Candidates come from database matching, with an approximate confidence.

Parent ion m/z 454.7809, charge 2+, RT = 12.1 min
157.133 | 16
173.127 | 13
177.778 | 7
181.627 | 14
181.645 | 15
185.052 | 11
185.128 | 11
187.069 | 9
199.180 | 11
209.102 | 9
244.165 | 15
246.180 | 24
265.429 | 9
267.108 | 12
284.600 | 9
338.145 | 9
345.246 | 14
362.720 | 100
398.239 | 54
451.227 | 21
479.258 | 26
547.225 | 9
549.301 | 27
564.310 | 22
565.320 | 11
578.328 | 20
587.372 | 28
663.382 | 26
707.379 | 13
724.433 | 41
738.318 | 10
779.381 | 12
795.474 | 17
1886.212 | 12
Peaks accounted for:
| m/z | ion |
|---|---|
| 157.13 | a2 |
| 185.13 | b2 |
| 209.10 | internal-AH |
| 246.18 | y2 |
| 267.11 | internal-HE |
| 338.15 | internal-AHE |
| 345.25 | y3 |
| 362.72 | y6++ |
| 398.24 | y7++ |
| 451.23 | b4 |
| 479.26 | internal-HEIV |
| 564.31 | b5 |
| 587.37 | y5 |
| 663.38 | b6 |
| 724.43 | y6 |
| 795.47 | y7 |
Peptide candidates:
* IAHEIVVK [almost certain]
Formula: C42H73N11O11 | Monoisotopic mass: 907.5491 Da | Error: -2.0 ppm | Share of listed intensity explained: 65% | Cleavages seen: 6 of 7

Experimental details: This sample is of Saccharomyces cerevisiae origin. Sample details: strain: BY4741; material: isolated vacuoles; genotype: wild type; time: stationary phase. Cleaved with trypsin. Instrument: Orbitrap Eclipse, HCD.